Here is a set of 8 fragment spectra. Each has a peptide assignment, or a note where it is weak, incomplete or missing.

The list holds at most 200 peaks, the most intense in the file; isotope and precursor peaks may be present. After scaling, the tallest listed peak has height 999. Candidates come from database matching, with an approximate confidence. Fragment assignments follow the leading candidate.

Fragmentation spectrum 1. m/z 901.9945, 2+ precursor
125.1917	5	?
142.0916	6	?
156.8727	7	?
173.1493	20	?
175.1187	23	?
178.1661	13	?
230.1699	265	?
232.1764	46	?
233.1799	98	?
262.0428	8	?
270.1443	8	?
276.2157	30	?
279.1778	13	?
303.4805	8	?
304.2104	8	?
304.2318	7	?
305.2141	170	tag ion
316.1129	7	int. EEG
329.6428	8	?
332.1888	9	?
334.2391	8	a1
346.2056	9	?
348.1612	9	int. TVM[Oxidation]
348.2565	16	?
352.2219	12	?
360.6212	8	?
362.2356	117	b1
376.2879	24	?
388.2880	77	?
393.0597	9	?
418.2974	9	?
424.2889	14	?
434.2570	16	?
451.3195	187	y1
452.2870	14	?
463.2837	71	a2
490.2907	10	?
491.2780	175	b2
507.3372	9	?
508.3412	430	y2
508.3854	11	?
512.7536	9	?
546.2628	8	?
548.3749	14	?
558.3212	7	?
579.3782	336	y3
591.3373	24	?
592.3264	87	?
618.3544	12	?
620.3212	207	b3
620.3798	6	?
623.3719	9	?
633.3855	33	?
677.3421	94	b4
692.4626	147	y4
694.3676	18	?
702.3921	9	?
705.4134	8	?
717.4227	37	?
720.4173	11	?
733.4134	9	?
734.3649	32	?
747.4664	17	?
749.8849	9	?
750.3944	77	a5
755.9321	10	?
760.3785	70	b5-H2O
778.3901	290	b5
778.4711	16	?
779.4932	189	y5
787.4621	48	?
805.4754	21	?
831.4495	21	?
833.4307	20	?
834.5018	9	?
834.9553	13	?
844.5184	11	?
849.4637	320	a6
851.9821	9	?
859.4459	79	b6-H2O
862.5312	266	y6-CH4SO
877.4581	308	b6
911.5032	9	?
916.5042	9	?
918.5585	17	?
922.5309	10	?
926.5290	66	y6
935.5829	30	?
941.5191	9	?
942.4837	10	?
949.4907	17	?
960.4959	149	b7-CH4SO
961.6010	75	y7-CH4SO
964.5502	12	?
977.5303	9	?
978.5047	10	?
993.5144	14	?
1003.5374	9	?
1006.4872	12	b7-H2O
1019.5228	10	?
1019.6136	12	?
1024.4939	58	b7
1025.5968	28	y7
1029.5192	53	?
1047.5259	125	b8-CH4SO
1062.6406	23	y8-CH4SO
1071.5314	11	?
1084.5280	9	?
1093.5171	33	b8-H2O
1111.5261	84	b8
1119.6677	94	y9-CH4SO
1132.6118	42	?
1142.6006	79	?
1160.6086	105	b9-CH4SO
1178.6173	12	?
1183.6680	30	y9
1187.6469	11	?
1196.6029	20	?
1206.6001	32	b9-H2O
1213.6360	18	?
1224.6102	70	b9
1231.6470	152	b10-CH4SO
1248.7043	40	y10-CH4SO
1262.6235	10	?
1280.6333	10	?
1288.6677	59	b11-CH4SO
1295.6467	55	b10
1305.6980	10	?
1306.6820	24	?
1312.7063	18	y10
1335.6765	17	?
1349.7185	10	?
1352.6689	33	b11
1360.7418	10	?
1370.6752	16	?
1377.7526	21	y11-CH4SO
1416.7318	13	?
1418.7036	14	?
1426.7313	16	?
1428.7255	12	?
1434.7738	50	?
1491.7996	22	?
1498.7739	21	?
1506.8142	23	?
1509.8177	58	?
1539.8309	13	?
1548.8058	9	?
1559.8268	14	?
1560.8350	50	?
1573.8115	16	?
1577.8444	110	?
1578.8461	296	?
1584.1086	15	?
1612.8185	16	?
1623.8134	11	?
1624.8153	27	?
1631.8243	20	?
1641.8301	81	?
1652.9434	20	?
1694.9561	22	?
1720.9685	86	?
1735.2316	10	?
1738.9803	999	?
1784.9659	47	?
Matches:
1) [TMTpro]-GEEGTVM[Oxidation]SLAGK[TMTpro], probability 99%
Modified residues: a TMTpro tag on the N-terminus, oxidation on M7 and a TMTpro tag on K12 | Calculated monoisotopic mass: 1801.9741 Da | Backbone bonds with an ion: 11 of 11

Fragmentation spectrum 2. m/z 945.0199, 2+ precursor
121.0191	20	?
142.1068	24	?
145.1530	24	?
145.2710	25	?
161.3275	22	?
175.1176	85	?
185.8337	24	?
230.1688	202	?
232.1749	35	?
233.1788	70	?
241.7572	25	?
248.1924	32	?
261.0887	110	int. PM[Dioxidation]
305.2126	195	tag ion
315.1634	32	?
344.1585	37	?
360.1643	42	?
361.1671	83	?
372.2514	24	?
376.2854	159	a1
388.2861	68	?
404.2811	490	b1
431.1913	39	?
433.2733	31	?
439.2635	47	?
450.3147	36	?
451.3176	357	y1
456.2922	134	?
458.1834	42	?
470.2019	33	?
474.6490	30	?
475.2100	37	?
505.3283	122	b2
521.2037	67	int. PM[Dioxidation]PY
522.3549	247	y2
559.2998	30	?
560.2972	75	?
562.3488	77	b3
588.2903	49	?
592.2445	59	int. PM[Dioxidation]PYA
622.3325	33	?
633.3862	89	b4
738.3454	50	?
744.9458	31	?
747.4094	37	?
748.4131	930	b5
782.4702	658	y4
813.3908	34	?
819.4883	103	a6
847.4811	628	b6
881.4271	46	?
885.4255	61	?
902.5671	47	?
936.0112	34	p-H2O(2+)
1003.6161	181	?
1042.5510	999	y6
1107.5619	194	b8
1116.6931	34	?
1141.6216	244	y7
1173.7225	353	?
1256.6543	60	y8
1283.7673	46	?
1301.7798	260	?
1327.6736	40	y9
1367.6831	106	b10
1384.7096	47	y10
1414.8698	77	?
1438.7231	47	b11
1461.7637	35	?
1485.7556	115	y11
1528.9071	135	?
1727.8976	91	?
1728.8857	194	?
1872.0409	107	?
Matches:
1) [TMTpro]-VTGADVPM[Dioxidation]PYAK[TMTpro], probability 90%
Modified residues: a TMTpro tag on the N-terminus, dioxidation on M8 and a TMTpro tag on K12 | Calculated monoisotopic mass: 1888.0261 Da | Backbone bonds with an ion: 9 of 11

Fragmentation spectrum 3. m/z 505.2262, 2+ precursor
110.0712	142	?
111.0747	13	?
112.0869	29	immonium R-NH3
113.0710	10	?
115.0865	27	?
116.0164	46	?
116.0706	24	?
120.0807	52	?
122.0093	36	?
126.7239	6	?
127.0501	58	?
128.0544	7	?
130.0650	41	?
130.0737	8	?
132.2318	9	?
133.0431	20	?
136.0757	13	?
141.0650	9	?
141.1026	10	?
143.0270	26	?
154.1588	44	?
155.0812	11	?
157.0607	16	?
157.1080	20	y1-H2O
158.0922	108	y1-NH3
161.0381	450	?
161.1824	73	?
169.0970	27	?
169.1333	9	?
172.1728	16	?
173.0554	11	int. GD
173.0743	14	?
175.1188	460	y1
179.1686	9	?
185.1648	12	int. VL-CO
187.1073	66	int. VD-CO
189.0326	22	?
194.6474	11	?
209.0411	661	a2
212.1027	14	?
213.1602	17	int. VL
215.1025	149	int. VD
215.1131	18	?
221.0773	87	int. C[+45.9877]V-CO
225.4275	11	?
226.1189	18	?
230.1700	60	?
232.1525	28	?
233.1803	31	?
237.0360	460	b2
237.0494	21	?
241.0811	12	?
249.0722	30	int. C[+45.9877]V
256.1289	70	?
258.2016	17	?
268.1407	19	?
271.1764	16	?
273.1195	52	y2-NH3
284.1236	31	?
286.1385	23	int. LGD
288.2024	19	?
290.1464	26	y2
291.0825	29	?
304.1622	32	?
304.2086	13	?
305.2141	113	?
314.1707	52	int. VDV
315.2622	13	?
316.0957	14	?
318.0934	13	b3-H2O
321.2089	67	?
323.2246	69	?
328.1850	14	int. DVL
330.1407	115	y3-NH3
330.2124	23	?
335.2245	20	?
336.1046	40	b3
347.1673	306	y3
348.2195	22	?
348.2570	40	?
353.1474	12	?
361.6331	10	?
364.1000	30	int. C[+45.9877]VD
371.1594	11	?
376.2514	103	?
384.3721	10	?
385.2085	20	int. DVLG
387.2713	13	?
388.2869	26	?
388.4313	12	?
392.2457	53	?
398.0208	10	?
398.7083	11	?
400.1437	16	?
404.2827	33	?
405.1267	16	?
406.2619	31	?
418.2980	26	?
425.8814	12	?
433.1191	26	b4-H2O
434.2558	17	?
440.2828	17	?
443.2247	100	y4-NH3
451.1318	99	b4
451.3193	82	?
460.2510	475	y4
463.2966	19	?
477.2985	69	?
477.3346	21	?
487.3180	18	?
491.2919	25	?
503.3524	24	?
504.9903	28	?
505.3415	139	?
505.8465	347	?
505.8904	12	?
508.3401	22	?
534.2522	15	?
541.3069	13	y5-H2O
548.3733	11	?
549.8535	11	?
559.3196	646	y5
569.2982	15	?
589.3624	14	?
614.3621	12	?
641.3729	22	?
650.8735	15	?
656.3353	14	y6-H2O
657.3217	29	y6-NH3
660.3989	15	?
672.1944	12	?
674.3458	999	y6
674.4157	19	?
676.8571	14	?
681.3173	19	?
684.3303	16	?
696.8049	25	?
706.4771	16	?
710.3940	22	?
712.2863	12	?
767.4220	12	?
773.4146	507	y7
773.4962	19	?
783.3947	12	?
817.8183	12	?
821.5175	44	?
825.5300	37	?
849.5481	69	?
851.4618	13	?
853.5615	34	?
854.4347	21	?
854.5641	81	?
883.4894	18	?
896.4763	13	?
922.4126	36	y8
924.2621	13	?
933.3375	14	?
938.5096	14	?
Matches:
1) SC[+45.9877]VDVLGDR, probability 90%

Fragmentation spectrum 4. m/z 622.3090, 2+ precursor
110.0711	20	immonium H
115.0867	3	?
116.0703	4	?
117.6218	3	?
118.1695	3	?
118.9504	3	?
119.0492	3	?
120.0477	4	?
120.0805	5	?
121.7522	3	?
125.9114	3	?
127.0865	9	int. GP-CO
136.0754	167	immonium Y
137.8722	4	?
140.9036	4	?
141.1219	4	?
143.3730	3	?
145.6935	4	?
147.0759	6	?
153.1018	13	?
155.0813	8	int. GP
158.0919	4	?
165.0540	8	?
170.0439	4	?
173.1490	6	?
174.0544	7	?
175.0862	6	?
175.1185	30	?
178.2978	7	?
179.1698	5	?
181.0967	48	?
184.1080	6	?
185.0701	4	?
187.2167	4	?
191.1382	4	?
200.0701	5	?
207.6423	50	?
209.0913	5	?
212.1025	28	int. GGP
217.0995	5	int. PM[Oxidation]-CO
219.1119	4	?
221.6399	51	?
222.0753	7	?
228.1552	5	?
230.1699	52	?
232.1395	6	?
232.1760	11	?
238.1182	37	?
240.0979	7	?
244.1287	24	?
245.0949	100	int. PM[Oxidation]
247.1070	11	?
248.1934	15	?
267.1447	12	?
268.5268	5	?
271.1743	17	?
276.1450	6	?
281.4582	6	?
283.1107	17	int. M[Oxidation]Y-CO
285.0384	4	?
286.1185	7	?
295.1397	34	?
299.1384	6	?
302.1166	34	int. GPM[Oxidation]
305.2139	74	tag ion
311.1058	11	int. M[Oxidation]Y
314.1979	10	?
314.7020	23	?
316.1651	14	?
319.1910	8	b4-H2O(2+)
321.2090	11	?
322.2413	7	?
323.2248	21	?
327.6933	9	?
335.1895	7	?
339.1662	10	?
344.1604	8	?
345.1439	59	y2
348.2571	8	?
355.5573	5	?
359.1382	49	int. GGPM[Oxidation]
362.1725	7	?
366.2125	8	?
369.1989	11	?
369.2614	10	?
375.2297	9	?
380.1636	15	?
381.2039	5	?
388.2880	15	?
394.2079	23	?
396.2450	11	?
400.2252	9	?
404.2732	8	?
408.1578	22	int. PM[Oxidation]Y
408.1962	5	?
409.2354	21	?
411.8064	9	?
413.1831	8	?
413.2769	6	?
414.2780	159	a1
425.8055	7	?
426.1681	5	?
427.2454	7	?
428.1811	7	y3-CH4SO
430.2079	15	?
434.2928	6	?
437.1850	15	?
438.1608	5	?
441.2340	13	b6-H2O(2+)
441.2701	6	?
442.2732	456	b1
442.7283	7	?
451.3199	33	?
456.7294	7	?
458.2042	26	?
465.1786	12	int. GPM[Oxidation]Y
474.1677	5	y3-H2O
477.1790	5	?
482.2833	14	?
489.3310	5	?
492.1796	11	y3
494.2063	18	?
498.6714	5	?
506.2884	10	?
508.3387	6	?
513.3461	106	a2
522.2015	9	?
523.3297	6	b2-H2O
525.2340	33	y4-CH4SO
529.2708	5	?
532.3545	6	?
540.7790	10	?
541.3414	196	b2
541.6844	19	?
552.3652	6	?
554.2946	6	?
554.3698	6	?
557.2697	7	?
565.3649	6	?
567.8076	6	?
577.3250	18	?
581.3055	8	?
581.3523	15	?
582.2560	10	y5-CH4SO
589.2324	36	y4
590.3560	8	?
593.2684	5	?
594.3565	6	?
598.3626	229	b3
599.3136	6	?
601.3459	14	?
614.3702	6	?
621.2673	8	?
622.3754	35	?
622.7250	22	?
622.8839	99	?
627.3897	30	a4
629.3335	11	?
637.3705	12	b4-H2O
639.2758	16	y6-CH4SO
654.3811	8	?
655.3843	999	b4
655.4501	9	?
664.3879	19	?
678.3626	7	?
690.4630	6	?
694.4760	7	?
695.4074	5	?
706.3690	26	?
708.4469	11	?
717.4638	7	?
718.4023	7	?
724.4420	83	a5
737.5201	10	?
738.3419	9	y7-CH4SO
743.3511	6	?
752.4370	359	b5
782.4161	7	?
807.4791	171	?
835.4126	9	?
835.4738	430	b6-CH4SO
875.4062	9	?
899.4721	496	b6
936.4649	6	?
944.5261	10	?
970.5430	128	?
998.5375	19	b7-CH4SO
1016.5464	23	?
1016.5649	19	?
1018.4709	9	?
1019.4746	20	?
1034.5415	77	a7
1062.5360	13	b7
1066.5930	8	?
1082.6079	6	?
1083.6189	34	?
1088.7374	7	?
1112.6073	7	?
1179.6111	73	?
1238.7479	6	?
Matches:
1) [TMTpro]-HVGGPM[Oxidation]YY, probability 98%
Modified residues: a TMTpro tag on the N-terminus and oxidation on M6 | Calculated monoisotopic mass: 1242.6028 Da | Backbone bonds with an ion: 7 of 7

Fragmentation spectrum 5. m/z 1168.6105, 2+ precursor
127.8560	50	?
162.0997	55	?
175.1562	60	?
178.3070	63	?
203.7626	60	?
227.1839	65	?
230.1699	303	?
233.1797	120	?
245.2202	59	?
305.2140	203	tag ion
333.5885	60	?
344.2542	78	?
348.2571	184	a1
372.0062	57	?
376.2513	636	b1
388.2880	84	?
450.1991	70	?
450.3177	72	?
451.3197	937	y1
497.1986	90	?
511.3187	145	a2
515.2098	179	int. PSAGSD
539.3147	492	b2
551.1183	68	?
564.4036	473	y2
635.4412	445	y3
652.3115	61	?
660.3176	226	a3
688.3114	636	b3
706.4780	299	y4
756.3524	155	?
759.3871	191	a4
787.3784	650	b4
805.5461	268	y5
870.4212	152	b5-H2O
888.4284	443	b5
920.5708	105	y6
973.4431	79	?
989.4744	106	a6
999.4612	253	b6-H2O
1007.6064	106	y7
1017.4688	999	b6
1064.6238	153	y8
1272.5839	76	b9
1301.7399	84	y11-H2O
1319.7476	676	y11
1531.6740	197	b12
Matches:
1) [+304.2071]-AYC[+45.9877]VTEPSAGSDVAAIK[+304.2071], probability 90%

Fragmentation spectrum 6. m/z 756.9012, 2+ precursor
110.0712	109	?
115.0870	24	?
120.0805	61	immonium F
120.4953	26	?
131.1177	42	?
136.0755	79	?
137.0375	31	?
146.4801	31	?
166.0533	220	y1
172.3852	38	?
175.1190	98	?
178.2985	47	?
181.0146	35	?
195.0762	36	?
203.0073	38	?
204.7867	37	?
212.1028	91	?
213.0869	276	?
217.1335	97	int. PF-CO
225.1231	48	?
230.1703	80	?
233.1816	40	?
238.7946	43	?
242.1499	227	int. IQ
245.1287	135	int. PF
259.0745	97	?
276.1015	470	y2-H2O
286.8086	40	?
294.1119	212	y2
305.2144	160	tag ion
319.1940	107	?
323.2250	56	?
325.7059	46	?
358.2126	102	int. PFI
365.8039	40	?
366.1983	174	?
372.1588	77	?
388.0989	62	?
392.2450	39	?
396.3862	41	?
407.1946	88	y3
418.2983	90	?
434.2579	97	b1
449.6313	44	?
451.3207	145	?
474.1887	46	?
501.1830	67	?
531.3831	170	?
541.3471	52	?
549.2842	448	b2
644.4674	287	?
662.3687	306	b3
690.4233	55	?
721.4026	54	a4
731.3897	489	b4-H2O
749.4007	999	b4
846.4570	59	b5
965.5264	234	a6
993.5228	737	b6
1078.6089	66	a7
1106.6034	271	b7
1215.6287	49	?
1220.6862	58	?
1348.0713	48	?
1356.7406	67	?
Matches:
1) [TMTpro]-EDLSPFIIQM[Oxidation], probability 99%
Modified residues: a TMTpro tag on the N-terminus and oxidation on M10 | Calculated monoisotopic mass: 1511.7866 Da | Backbone bonds with an ion: 9 of 9

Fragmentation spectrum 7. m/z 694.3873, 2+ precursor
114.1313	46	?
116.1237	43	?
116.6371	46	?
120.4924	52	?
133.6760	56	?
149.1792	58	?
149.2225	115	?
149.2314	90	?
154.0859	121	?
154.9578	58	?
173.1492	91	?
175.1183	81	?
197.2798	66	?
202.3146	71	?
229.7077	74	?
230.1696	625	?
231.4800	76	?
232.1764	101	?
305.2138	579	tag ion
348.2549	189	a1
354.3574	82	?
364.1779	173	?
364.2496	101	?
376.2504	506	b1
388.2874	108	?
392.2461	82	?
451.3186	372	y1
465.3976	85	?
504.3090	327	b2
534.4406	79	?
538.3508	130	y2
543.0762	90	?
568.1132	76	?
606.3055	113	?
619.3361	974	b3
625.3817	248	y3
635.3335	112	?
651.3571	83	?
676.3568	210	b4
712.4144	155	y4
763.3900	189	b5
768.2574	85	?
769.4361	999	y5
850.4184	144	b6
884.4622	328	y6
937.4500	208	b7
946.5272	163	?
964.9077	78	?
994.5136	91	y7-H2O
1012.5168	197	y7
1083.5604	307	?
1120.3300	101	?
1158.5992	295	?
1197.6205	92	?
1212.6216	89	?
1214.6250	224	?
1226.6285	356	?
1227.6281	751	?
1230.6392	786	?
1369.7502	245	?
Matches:
1) [TMTpro]-AQN[Deamidated]GSSSK[TMTpro], probability 99%
Modified residues: a TMTpro tag on the N-terminus, deamidation on N3 and a TMTpro tag on K8 | Calculated monoisotopic mass: 1386.7600 Da | Backbone bonds with an ion: 7 of 7

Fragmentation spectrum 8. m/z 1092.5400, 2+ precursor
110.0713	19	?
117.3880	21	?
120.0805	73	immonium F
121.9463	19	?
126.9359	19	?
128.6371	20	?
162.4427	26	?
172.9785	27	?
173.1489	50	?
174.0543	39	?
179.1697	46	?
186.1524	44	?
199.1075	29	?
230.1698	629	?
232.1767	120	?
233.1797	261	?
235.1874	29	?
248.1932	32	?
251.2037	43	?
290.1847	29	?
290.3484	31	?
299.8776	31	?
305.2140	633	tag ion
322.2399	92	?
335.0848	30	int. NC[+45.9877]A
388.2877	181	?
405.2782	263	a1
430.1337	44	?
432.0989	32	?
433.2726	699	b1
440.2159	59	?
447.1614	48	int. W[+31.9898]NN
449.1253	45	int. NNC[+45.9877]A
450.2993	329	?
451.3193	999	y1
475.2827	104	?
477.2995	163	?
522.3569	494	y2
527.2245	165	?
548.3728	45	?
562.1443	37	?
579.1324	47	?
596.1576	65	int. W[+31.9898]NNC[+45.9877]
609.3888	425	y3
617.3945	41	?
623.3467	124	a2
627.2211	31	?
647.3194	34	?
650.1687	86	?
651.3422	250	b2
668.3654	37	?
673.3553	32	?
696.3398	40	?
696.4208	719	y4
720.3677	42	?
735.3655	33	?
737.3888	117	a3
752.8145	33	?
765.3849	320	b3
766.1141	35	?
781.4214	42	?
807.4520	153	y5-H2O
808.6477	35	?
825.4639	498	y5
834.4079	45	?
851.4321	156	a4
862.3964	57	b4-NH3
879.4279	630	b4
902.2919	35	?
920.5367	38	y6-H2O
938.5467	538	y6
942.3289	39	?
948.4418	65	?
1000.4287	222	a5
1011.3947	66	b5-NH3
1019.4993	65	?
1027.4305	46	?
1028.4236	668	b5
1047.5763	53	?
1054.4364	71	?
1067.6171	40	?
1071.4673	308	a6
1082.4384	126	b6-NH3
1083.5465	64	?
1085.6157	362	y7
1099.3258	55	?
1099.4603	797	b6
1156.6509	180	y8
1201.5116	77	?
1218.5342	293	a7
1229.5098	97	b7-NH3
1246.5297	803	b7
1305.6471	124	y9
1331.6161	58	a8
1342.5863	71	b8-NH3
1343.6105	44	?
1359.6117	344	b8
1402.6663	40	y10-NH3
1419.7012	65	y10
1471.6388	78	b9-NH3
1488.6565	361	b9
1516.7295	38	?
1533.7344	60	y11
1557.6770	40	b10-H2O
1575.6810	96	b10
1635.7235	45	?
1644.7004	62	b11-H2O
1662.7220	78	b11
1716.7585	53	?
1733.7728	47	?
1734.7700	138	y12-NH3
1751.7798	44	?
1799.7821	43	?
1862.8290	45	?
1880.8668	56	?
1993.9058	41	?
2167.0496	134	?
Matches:
1) [+304.2071]-QW[+31.9898]NNC[+45.9877]AFLESSAK[+304.2071], probability 40%

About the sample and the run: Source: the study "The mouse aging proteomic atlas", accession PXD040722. organism=Mus musculus. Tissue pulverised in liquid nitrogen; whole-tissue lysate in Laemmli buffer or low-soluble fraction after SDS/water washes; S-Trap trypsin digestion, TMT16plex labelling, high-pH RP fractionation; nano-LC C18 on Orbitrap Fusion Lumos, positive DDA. The digesting enzyme was trypsin. Recorded on Orbitrap Fusion Lumos.